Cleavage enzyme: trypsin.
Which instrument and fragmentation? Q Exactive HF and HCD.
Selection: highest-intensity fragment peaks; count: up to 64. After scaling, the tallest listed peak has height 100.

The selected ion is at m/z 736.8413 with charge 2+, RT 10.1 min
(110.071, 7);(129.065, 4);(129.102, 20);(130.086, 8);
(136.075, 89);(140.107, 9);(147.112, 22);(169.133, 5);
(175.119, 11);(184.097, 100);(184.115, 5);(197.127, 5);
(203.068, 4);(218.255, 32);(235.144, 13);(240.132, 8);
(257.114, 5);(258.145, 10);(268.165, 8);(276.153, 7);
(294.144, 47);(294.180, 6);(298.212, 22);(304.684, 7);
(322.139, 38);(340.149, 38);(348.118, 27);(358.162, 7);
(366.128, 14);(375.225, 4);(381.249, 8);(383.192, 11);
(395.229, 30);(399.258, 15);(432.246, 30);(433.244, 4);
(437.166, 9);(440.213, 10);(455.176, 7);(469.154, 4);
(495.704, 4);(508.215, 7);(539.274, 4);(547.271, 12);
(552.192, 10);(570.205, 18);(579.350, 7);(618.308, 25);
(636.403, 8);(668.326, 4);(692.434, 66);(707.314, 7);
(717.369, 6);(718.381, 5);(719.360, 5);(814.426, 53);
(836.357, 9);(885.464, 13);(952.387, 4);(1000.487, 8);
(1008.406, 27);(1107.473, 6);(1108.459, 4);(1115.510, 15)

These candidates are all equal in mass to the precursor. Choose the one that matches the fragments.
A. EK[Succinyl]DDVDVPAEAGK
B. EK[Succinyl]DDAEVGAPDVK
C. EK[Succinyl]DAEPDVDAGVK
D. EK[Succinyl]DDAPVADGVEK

D - EK[Succinyl]DDAPVADGVEK. b and y ions that find a matching peak: 5 for A, 7 for B, 4 for C and 12 for D.

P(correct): 99%
Fragment assignments: 129.102: y1-H2O; 130.086: y1-NH3; 147.112: y1; 258.145: y2-H2O; 268.165: internal APV; 276.153: y2; 340.149: b2-H2O; 358.162: b2; 375.225: y3; 383.192: internal DAPV; 432.246: y4; 440.213: internal PVADG; 455.176: b3-H2O; 547.271: y5; 570.205: b4-H2O; 618.308: y6; 717.369: y7; 814.426: y8; 885.464: y9; 1000.487: y10; 1115.510: y11